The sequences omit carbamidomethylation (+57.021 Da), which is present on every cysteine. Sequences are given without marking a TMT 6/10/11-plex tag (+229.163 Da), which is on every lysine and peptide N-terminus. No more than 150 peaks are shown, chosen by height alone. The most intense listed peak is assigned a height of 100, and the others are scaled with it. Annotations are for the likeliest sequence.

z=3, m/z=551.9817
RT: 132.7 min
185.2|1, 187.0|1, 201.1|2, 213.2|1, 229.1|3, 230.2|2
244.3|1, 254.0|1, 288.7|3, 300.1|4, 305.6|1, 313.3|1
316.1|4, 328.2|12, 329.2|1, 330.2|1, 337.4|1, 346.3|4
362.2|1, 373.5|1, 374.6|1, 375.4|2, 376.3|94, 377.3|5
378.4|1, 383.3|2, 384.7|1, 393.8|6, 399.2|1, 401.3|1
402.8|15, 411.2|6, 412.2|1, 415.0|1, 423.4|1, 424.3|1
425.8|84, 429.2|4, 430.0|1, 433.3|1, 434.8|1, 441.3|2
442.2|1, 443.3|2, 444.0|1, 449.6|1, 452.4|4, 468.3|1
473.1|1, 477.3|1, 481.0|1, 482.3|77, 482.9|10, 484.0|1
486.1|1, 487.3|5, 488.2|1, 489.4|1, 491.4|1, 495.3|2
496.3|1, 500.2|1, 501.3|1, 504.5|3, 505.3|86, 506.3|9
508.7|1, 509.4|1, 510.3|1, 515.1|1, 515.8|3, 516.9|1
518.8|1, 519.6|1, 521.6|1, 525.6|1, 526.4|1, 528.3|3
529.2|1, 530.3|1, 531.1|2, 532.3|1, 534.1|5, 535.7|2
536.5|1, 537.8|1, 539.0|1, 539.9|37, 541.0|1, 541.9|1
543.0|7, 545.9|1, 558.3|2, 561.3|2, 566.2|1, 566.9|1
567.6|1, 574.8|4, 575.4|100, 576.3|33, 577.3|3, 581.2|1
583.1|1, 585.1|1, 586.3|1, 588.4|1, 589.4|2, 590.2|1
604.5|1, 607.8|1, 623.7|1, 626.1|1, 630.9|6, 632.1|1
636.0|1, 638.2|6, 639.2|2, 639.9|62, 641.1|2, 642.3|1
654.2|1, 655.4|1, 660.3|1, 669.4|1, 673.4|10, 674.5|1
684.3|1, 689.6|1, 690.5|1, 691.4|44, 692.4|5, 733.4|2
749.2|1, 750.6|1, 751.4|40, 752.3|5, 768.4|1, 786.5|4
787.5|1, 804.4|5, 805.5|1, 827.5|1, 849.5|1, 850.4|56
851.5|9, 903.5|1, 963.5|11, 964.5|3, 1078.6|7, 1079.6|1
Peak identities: [(288.7, "y3^2"), (346.3, "y4^2"), (376.3, "y1"), (377.3, "y1 isotope"), (393.8, "y5-H2O^2"), (402.8, "y5^2"), (425.8, "b5^2"), (452.4, "y6^2"), (482.3, "b6^2"), (487.3, "y2-H2O"), (488.2, "y2-H2O isotope"), (505.3, "y2"), (506.3, "y2 isotope"), (539.9, "b7^2"), (558.3, "y3-H2O"), (575.4, "b8^2"), (576.3, "y3"), (577.3, "y3 isotope"), (630.9, "b9-H2O^2"), (638.2, "b3"), (639.2, "b3 isotope"), (639.9, "b9^2"), (673.4, "y4-H2O"), (674.5, "y4-H2O isotope"), (691.4, "y4"), (692.4, "y4 isotope"), (751.4, "b4"), (752.3, "b4 isotope"), (804.4, "y5"), (805.5, "y5 isotope"), (850.4, "b5"), (851.5, "b5 isotope"), (963.5, "b6"), (964.5, "b6 isotope"), (1078.6, "b7"), (1079.6, "b7 isotope")]
ID: CTFIVLDAEK
Est. probability: 99%
Molecular formula: C69[13C]8H126N14[15N]2O21S
Theoretical neutral mass: 1652.9213 Da
Share of listed intensity explained: 84%
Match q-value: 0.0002
From protein: Alpha/beta-tubulin-N-acetyltransferase 9 (NAT9, Q9BTE0)
Residues: 65-74
Species: Homo sapiens
Residues the ladder does not order: C1-F3

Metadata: Sample: Homo sapiens. Sample details: run type: fraction series; strain: Jurkat; material: cells; health: T-cell acute lymphoblastic leukemia cell line; time: 4 hours; tmt channels: vehicle (DMSO) x3, ALV1 1 µM, ALV2 1 µM; fraction: 5. The peptides result from digestion with trypsin. Acquisition details: instrument Orbitrap Fusion Lumos, fragmentation CID. MS2 resolution: low (0.5 m/z tolerance).